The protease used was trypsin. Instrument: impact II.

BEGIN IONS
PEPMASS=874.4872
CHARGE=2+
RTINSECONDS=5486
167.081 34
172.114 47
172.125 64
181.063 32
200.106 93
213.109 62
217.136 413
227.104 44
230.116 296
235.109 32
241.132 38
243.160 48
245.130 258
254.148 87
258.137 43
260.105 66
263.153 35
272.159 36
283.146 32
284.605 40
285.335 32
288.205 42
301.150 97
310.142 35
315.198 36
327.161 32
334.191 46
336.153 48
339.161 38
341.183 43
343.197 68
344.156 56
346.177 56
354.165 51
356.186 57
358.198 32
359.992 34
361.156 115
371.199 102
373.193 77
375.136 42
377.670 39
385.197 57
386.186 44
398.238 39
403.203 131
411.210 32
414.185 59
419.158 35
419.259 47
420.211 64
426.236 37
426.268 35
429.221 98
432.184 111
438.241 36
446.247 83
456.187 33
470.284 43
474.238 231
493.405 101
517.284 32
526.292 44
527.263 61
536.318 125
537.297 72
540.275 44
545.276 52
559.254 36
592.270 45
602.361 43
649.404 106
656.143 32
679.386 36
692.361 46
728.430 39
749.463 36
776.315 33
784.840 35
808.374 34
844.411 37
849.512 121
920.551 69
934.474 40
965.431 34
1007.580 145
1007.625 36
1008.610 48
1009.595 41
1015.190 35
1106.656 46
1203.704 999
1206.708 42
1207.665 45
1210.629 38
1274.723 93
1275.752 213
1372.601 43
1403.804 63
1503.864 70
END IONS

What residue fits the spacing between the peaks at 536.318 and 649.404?
The match is leucine or isoleucine (L/I): gap 113.086, residue mass 113.084.

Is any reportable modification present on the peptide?
Nope.

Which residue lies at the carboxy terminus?
Arginine [R].

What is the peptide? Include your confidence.
- MITGAAPVSATVLTFLR: 99%

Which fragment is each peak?
a2 217.14
b2 245.13
internal ITG-H2O 254.15
internal ITG 272.16
y2 288.21
internal TGAA 301.15
internal ITGA 343.20
b3 346.18
b4-H2O 385.20
b4 403.20
b5 474.24
a6 517.28
b6-H2O 527.26
y4 536.32
b6 545.28
y11++ 602.36
y5 649.40
y7 849.51
y8 920.55
y9 1007.58
y10 1106.66
y11 1203.70
y12 1274.72
y15 1503.86

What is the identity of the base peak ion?
At m/z 1203.704 the ion is y11, which denotes the last 11 residues (PVSATVLTFLR), charge 1+.